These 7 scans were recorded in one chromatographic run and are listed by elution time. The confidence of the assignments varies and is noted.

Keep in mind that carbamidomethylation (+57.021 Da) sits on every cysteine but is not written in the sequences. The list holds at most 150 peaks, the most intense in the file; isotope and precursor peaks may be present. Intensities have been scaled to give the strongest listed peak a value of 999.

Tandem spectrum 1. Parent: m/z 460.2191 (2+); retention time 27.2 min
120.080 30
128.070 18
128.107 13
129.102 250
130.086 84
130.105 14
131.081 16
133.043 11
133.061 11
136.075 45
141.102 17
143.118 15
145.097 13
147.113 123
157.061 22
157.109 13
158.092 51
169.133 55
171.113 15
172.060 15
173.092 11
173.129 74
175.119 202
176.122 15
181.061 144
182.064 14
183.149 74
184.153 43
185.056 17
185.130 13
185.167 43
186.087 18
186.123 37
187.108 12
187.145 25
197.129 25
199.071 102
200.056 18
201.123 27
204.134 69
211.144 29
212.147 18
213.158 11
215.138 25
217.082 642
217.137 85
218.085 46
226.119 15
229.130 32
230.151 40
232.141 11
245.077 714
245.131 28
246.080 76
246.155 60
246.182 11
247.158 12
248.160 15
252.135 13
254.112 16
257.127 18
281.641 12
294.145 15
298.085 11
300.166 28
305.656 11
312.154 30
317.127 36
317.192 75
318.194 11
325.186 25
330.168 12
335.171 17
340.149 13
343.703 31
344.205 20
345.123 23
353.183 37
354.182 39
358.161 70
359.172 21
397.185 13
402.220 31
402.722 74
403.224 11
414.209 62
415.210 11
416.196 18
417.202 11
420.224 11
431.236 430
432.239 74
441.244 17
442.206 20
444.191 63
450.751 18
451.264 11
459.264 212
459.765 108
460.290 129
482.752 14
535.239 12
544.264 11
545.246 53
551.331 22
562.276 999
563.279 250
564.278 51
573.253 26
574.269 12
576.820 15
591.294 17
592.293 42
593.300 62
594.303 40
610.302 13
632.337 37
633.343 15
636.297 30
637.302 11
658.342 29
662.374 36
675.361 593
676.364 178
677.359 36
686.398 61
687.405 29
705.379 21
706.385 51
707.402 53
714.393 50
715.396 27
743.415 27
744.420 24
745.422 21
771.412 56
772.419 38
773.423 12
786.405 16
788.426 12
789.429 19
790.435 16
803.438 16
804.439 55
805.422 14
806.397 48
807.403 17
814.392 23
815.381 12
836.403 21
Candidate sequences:
* DEIMNAAR (0.95)
Formula: C36H62N12O14S
Theoretical neutral mass: 918.4229 Da
Bonds covered: 6 of 7
Source protein: EGF-like domain-containing protein (LOC127374539, A0A8C4H5Z3)
Peak annotations:
562.276  y5
245.077  b2
217.082  a2
675.361  y6
431.236  y4
563.279  y5 M+1
175.119  y1
676.364  y6 M+1
217.137  internal IM-28
246.080  b2 M+1
317.192  y3
432.239  y4 M+1
358.161  b3
414.209  y4-17
246.155  y2
545.246  y5-17
564.278  y5 M+2
158.092  y1-17
218.085  a2 M+1
317.127  internal MNA
229.130  y2-17
245.131  internal IM
300.166  y3-17
359.172  internal IMN
186.087  internal NA
176.122  y1 M+1
340.149  b3-18
157.109  y1-18
330.168  a3
281.641  y5(2+)
247.158  y2 M+1
415.210  y4-17 M+1
318.194  y3 M+1

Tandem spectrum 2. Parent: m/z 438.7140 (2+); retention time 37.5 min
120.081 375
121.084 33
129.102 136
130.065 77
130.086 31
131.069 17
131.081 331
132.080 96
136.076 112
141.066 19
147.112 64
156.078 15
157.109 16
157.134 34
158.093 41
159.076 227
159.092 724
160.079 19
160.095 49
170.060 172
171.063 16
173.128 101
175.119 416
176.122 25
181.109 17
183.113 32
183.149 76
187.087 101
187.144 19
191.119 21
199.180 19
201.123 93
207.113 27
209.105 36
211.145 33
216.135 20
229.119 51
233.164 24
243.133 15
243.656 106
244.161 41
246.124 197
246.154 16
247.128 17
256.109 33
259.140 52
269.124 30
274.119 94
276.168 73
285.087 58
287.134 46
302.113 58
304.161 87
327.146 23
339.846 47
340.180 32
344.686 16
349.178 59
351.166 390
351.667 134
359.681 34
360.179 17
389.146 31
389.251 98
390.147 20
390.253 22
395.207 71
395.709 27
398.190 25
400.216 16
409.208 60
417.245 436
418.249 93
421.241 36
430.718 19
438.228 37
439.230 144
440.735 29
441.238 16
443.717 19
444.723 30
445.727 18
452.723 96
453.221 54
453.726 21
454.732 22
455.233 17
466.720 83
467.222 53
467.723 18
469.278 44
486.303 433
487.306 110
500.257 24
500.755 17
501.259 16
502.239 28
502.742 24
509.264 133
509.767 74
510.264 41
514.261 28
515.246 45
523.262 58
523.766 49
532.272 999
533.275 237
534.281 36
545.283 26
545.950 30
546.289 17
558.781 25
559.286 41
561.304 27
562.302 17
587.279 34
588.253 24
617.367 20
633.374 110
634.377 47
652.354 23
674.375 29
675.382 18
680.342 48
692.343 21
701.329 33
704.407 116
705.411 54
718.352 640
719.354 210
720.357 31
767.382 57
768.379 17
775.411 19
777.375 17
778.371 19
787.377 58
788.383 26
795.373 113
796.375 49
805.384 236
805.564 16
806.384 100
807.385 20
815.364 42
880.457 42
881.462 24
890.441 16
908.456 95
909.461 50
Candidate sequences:
* ASWDIER (0.95)
Formula: C38H57N11O13
Theoretical neutral mass: 875.4137 Da
Bonds covered: 6 of 6
Source protein: Ig-like domain-containing protein (LOC127363025, A0A8C4GG68)
Peak annotations:
532.272  y4
159.092  immonium W
718.352  y5
417.245  y3
175.119  y1
351.166  y5-17(2+)
131.081  a2
533.275  y4 M+1
805.384  y6
159.076  b2
719.354  y5 M+1
246.124  internal SW-28
351.667  y5-17(2+) M+1
806.384  y6 M+1
274.119  internal SW
418.249  y3 M+1
201.123  internal DI-28
304.161  y2
302.113  internal WD
787.377  y6-18
229.119  internal DI
160.095  immonium W M+1
287.134  y2-17
515.246  y4-17
158.093  y1-17
534.281  y4 M+2
359.681  y5(2+)
701.329  y5-17
256.109  internal SW-18
720.357  y5 M+2
389.146  internal SWD
514.261  y4-18
788.383  y6-18 M+1
176.122  y1 M+1
327.146  b3-18
807.385  y6 M+2
141.066  b2-18
160.079  b2 M+1
360.179  y5(2+) M+1
247.128  internal SW-28 M+1
157.109  y1-18
400.216  y3-17
243.133  internal IE

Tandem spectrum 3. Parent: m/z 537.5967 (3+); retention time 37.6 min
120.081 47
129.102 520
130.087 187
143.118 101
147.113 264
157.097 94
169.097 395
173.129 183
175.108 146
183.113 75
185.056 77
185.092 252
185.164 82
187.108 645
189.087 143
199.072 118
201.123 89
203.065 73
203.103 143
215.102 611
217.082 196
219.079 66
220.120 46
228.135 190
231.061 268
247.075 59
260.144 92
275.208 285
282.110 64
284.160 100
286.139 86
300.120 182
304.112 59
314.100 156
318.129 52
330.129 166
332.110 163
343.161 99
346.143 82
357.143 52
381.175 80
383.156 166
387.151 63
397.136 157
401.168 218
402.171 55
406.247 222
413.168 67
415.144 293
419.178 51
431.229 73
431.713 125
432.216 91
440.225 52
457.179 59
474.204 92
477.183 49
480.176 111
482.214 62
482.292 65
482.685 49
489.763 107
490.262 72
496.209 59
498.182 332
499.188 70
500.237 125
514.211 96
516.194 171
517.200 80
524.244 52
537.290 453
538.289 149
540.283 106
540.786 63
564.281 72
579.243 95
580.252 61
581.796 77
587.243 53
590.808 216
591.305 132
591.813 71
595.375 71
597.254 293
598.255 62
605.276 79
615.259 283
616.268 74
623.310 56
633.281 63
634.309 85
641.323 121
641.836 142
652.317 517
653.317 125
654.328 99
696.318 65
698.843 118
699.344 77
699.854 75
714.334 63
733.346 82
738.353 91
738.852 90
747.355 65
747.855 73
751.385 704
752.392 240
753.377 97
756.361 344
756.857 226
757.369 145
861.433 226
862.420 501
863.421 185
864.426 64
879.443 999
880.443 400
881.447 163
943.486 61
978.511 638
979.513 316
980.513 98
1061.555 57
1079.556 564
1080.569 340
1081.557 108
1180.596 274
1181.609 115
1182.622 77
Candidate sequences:
* VDDAVNTTFICEVK (0.55)
* other (0.45)
Peak annotations:
879.443  y7-17
187.108  a2
215.102  b2
129.102  y1-18
880.443  y7-17 M+1
756.361  y13(2+)
597.254  b6-17
147.113  y1
756.857  y13(2+) M+1
401.168  b4
130.087  y1-17
383.156  b4-18
330.129  b3
881.447  y7-17 M+2
500.237  b5
641.323  y11(2+)
698.843  y12(2+)
286.139  internal DAV
699.344  y12(2+) M+1
747.855  y13-17(2+)
747.355  y13-18(2+)
598.255  b6-17 M+1
402.171  b4 M+1
440.225  y7-17(2+)
120.081  immonium F

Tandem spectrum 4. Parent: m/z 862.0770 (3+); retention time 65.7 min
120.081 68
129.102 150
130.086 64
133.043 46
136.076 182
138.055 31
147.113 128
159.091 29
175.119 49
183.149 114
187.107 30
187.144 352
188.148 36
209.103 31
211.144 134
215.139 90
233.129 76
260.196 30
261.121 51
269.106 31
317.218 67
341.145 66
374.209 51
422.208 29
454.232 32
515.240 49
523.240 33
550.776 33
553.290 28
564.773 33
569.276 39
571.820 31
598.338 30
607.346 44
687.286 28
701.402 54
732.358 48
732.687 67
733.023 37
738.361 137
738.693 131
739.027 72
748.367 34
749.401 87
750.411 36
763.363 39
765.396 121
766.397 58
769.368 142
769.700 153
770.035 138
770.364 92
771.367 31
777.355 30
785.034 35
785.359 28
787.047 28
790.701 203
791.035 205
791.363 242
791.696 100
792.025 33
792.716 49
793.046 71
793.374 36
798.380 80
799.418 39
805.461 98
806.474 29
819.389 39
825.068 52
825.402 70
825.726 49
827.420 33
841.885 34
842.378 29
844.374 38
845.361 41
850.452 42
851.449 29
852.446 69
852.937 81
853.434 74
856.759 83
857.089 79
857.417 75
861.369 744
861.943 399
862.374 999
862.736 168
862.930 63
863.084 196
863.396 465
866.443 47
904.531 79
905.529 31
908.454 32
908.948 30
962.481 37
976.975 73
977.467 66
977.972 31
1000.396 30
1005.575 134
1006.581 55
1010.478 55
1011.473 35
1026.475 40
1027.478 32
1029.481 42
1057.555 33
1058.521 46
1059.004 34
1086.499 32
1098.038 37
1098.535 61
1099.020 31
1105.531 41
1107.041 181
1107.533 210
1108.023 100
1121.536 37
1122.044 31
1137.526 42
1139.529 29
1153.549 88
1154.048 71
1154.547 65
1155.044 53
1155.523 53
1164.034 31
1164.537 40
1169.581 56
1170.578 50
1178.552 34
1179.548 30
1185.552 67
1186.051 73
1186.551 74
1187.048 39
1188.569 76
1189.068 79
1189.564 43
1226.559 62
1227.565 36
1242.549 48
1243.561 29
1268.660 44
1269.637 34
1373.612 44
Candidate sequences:
* TIPPMVM[+15.9949]DKVDVSECTPVFAGM[+15.9949]K (0.50)
* TIPPM[+15.9949]VMDKVDVSECTPVFAGM[+15.9949]K (0.40)
Too few site-determining ions to place the modification firmly.
Source protein: Vitellogenin domain-containing protein (apobb.1, A0A8C4GX89)
Peak annotations (best match):
187.144  a2
791.363  y21(3+) M+2
791.035  y21(3+) M+1
790.701  y21(3+)
129.102  y1-18
147.113  y1
765.396  y7
791.696  y21(3+) M+3
215.139  b2
1153.549  y21-64(2+)
1186.551  y21(2+) M+2
1186.051  y21(2+) M+1
1154.048  y21-64(2+) M+1
120.081  immonium F
1185.552  y21(2+)
1154.547  y21-64(2+) M+2
130.086  y1-17
766.397  y7 M+1
701.402  y7-64
1155.044  y21-64(2+) M+3
1155.523  y10
1242.549  y11
866.443  y8
133.043  immonium C(cam)
1026.475  y9
1187.048  y21(2+) M+3
569.276  y5
962.481  y9-64
188.148  a2 M+1
1178.552  y11-64
748.367  y7-17
1027.478  y9 M+1
1179.548  y11-64 M+1
422.208  y4
1243.561  y11 M+1
687.286  internal PPMVM[+15.9949]D

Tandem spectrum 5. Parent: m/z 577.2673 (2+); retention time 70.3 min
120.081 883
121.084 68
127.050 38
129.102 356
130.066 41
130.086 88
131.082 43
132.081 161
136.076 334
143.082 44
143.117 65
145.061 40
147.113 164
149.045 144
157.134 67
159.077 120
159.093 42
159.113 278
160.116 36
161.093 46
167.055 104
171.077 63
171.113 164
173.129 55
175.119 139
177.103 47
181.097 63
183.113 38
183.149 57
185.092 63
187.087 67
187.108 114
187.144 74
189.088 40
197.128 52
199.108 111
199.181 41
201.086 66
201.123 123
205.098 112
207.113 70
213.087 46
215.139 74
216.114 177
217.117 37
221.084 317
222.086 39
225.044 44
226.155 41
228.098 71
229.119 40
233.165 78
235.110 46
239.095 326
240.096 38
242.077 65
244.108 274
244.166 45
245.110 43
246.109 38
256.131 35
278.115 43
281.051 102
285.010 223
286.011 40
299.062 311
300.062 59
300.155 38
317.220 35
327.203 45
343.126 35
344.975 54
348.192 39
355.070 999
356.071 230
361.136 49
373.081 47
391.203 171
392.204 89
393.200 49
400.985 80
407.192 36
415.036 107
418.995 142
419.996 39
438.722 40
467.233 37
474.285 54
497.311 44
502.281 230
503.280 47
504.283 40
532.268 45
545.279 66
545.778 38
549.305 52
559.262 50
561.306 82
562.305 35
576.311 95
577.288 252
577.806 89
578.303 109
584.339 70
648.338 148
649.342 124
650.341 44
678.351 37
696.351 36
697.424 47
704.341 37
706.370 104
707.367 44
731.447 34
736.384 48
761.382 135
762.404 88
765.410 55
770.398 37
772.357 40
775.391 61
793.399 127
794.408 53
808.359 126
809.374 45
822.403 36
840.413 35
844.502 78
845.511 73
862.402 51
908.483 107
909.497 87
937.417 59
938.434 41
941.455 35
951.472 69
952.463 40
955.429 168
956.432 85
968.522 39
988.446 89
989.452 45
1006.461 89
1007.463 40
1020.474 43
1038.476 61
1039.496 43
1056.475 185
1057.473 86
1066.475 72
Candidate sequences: no confident match

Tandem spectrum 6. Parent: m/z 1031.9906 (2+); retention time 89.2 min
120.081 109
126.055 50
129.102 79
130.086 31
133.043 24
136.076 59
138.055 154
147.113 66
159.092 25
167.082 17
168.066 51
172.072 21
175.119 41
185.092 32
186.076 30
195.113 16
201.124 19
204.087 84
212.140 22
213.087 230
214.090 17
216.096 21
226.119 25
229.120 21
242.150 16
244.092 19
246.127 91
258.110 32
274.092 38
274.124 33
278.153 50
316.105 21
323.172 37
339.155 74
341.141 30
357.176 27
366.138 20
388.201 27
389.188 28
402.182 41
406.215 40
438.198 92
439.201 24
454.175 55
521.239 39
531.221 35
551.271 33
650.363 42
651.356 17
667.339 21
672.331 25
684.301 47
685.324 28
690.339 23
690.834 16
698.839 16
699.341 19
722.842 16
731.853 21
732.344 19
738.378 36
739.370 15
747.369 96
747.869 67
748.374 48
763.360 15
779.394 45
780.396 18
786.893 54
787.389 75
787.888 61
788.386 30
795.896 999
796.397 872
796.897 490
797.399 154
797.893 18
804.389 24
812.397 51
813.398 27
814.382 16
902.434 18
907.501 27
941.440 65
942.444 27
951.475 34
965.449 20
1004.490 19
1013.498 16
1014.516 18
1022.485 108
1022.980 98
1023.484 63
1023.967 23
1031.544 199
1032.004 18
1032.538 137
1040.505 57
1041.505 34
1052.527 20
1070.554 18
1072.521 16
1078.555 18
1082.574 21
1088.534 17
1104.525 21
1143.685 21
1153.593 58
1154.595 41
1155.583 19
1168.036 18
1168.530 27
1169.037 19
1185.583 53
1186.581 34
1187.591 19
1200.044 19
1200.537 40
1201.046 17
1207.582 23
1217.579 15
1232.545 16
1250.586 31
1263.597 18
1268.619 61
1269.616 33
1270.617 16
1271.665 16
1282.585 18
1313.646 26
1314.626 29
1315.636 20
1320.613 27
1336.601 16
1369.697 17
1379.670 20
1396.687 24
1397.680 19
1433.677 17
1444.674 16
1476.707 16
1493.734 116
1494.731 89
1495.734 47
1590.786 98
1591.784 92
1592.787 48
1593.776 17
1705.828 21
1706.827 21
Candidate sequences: not identified

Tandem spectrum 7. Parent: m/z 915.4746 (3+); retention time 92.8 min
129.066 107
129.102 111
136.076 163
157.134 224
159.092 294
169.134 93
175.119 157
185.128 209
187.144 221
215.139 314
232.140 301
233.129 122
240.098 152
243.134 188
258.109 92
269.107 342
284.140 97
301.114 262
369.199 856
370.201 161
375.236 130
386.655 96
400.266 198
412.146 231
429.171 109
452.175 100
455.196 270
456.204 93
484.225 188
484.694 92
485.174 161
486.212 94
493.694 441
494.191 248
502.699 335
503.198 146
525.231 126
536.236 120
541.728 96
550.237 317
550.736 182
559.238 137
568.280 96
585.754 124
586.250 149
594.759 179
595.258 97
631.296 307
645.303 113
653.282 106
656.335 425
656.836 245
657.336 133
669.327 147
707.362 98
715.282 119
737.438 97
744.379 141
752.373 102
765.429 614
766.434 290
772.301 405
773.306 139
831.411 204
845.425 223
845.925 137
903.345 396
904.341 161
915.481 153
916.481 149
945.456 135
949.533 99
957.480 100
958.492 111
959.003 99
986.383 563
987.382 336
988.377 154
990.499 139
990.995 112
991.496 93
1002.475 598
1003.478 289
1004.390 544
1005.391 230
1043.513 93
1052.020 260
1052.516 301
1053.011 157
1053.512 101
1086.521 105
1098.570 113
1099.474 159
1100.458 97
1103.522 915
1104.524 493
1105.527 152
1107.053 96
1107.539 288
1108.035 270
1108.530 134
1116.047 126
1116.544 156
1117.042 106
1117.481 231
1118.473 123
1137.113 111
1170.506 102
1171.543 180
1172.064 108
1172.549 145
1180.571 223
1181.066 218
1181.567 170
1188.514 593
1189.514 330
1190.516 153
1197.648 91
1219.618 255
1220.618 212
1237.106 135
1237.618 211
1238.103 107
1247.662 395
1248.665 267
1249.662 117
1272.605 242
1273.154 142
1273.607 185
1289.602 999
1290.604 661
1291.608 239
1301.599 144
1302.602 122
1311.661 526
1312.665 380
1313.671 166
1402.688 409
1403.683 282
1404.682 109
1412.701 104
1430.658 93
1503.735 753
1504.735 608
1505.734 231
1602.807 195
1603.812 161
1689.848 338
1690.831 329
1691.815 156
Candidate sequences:
* KVNFYIPPMEITPSDM[+15.9949]TYLILSR (0.90)
Formula: C126H198N28O36S2
Theoretical neutral mass: 2743.3965 Da
Bonds covered: 6 of 22
Source protein: Complement C3 (LOC127354389, A0A8C4HN87)
Peak annotations:
765.429  b6
1311.661  y11
656.335  y11(2+)
1247.662  y11-64
1312.665  y11 M+1
766.434  b6 M+1
1248.665  y11-64 M+1
1219.618  b10
656.836  y11(2+) M+1
1220.618  b10 M+1
1313.671  y11 M+2
136.076  immonium Y
175.119  y1
990.499  y17(2+)
657.336  y11(2+) M+2
375.236  y3
1249.662  y11-64 M+2
990.995  y17(2+) M+1
958.492  y17-64(2+)
1412.701  y12
737.438  a6
991.496  y17(2+) M+2

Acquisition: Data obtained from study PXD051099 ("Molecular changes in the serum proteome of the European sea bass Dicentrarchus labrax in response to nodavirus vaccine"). The sample is from Dicentrarchus labrax. Conditions of this sample: material: blood serum. Proteins were proteolysed with trypsin. Analysis was carried out on Orbitrap Exploris 480.